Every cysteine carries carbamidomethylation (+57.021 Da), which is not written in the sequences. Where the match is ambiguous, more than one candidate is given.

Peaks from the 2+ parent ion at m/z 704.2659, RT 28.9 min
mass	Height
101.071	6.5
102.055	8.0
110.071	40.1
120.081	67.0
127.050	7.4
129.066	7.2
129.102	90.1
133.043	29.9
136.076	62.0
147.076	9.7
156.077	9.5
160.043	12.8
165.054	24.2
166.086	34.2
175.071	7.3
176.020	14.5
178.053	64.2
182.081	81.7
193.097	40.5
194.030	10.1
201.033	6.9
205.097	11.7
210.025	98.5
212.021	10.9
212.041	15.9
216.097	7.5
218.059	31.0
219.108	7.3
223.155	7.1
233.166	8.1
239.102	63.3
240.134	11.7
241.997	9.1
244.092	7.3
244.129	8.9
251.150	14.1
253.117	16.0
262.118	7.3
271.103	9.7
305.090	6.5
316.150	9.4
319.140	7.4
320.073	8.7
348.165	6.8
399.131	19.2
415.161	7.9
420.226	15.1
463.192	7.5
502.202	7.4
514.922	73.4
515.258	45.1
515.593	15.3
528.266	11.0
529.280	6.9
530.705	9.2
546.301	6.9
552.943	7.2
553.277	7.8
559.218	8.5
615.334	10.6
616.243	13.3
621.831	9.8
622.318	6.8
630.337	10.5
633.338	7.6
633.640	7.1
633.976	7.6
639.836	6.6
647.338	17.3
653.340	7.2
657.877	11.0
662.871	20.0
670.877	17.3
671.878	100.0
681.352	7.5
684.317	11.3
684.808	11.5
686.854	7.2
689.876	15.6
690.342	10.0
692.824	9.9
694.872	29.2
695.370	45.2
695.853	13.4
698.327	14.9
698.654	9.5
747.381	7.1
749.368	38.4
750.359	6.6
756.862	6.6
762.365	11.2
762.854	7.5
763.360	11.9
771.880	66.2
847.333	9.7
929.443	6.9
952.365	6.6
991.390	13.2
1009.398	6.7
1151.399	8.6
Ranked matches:
  FGGGGSGGGSSGSGCGY: 99%
Mods: only the fixed ones
Formula: C55H78N18O24S
Theoretical neutral mass: 1406.5157 Da
Precursor mass error: +1.1 ppm
Explained intensity: 22%
Backbone bonds with an ion: 8 of 16
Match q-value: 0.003
Protein's organism: Homo sapiens
Precursor neutral mass: 1406.517 Da
Fragment matches:
120.081 imm F
133.043 imm C(cam)
136.076 imm Y
182.081 y(1)
205.097 b(2)
239.102 y(2)
262.118 b(3)
305.090 SGC internal
319.140 b(4)
399.131 y(3)
463.192 b(6)
502.202 b(7)-H2O
559.218 b(8)-H2O
616.243 b(9)-H2O
847.333 b(12)-H2O
952.365 b(13)
991.390 b(14)-H2O
1009.398 b(14)

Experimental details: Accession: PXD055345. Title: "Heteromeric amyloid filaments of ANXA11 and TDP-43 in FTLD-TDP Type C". Species sampled: Homo sapiens. Conditions of this sample: material: prefrontal cortex, sarkosyl-insoluble filament extract; clinical group: FTLD-TDP type C; extract: sarkosyl-insoluble, chymotrypsin digest; fraction: 1. The protein sample was treated with chymotrypsin for digestion. Spectra from Q Exactive Plus, fragmentation method HCD.